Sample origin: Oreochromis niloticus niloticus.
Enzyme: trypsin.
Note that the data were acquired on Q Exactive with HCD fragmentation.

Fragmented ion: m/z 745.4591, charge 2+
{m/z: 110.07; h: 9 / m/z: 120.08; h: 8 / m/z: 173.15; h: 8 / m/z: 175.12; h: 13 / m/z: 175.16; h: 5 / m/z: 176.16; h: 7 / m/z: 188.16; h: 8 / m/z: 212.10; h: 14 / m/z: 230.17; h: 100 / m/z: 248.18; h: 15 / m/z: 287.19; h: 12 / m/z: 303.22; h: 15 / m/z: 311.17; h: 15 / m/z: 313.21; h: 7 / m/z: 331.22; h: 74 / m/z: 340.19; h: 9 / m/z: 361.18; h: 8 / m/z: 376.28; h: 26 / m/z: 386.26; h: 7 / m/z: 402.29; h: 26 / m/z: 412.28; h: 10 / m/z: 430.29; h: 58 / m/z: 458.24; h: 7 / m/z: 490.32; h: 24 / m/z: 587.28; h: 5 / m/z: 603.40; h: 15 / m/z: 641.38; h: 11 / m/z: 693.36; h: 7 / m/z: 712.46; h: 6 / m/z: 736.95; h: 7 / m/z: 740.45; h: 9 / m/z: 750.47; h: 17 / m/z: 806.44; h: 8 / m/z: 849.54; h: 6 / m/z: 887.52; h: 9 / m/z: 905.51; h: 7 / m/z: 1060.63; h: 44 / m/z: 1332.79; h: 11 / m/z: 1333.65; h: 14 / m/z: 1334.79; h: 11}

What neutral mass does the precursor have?
By the relation M = (m/z − 1.00728) × 2, M is 1488.904 Da.

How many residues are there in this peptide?
The peptide is 9 residues long.

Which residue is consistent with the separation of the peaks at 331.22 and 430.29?
Observed difference: 99.07. Matching residue: valine (V). Residue mass: 99.07.

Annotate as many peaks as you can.
ion	m/z
y1	376.28
y2	490.32
y3	603.40
y4	750.47
y5	849.54
y7	1060.63
b1	331.22
b2	430.29
b4	641.38
b5	740.45
b6	887.52
b2-H2O	412.28
a1	303.22
a2	402.29
a5	712.46
precursor-NH3++	736.95
int(PN)	212.10
int(VPN)	311.17
int(PNVF)	458.24
immonium F	120.08
cleaved tag	230.17

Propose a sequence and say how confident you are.
(+229.16)-TVPNVFINK(+229.16)
Confidence: almost certain, 99%